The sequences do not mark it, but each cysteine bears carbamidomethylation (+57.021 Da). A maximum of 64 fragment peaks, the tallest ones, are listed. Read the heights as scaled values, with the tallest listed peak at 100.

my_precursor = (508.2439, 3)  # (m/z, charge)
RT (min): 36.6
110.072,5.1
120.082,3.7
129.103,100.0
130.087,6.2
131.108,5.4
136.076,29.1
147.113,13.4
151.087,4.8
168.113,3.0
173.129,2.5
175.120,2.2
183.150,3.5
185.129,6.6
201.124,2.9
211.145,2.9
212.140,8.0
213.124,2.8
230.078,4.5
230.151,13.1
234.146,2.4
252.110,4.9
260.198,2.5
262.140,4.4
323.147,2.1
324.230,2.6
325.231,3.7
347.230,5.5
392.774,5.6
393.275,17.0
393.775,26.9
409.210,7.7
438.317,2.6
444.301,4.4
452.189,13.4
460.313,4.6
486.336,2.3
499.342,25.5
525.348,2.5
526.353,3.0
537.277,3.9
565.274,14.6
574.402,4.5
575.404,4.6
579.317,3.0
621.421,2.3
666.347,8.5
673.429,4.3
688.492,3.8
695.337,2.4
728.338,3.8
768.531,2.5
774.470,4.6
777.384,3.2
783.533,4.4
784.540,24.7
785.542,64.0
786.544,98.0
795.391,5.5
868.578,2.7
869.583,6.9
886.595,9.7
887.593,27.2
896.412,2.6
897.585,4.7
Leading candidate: HNAEIYESAVFDK
Estimated confidence: 99%
Formula: C68H99N17O23
Theoretical neutral mass: 1521.7100 Da
Precursor mass error: -0.1 ppm
Backbone bonds with an ion: 10 of 12
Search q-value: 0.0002
Protein match: H-2 class II histocompatibility antigen, E-S beta chain isoform X1 (mhc2d4b, A0A1L1QZR0)
Protein's organism: Danio rerio
Neutral mass: 1521.710 Da
Stretches of unproven order: H1-N2, A9-V10
Labelled peaks:
110.072,5.1 (Imm-H)
120.082,3.7 (Imm-F)
129.103,100.0 (y1-18)
130.087,6.2 (y1-17)
131.108,5.4 (unassigned)
136.076,29.1 (Imm-Y)
147.113,13.4 (y1)
151.087,4.8 (unassigned)
168.113,3.0 (unassigned)
173.129,2.5 (unassigned)
175.120,2.2 (unassigned)
183.150,3.5 (unassigned)
185.129,6.6 (unassigned)
201.124,2.9 (unassigned)
211.145,2.9 (unassigned)
212.140,8.0 (unassigned)
213.124,2.8 (unassigned)
230.078,4.5 (unassigned)
230.151,13.1 (unassigned)
234.146,2.4 (unassigned)
252.110,4.9 (b2)
260.198,2.5 (unassigned)
262.140,4.4 (y2)
323.147,2.1 (b3)
324.230,2.6 (unassigned)
325.231,3.7 (unassigned)
347.230,5.5 (unassigned)
392.774,5.6 (unassigned)
393.275,17.0 (unassigned)
393.775,26.9 (unassigned)
409.210,7.7 (y3)
438.317,2.6 (unassigned)
444.301,4.4 (unassigned)
452.189,13.4 (b4)
460.313,4.6 (unassigned)
486.336,2.3 (unassigned)
499.342,25.5 (unassigned)
525.348,2.5 (unassigned)
526.353,3.0 (unassigned)
537.277,3.9 (a5)
565.274,14.6 (b5)
574.402,4.5 (unassigned)
575.404,4.6 (unassigned)
579.317,3.0 (y5)
621.421,2.3 (unassigned)
666.347,8.5 (y6)
673.429,4.3 (unassigned)
688.492,3.8 (unassigned)
695.337,2.4 (unassigned)
728.338,3.8 (b6)
768.531,2.5 (unassigned)
774.470,4.6 (unassigned)
777.384,3.2 (y7-18)
783.533,4.4 (unassigned)
784.540,24.7 (unassigned)
785.542,64.0 (unassigned)
786.544,98.0 (unassigned)
795.391,5.5 (y7)
868.578,2.7 (unassigned)
869.583,6.9 (unassigned)
886.595,9.7 (unassigned)
887.593,27.2 (unassigned)
896.412,2.6 (unassigned)
897.585,4.7 (unassigned)

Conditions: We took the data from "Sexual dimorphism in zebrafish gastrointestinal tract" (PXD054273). The sample was sourced from Danio rerio. Sample details: material: gastrointestinal tract. The digest was prepared with trypsin. Mass spectrometer Q Exactive HF, fragmentation HCD.